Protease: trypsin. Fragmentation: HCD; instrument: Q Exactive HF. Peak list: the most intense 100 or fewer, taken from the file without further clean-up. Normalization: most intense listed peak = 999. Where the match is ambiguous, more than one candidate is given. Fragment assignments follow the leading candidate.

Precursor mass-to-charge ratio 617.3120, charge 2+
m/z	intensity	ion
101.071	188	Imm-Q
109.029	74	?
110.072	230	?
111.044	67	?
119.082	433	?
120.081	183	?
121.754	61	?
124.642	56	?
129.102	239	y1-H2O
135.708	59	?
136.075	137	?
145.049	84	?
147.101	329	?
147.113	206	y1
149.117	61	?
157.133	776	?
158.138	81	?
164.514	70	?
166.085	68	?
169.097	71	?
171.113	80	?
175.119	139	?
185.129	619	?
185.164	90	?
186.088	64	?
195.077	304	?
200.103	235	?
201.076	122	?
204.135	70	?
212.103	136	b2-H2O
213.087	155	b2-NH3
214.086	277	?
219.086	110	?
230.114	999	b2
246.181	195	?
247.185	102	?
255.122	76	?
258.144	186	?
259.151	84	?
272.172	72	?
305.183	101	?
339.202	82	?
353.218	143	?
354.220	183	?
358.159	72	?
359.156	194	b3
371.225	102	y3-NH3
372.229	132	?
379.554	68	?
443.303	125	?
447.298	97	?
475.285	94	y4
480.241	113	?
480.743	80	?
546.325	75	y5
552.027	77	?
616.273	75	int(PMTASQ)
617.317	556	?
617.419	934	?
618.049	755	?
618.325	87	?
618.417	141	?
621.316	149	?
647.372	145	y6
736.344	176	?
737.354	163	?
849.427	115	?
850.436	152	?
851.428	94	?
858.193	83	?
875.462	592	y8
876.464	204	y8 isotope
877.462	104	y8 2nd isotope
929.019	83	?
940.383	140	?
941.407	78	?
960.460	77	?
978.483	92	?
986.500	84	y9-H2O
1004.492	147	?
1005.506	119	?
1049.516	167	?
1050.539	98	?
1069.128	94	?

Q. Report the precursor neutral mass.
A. The expression (m/z − 1.00728) × 2 evaluates to 1232.609 Da.

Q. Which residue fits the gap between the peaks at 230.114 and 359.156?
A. Measured gap 129.042 versus residue mass 129.043: a match to glutamate (E).

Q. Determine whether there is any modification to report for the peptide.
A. The answer is no.

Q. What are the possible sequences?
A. TQEPMTASQLK
Chance of being right: 0.99

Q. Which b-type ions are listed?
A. b2 and b3.

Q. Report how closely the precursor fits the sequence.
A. The m/z should be 617.3108 in theory, so the error is +1.9 ppm.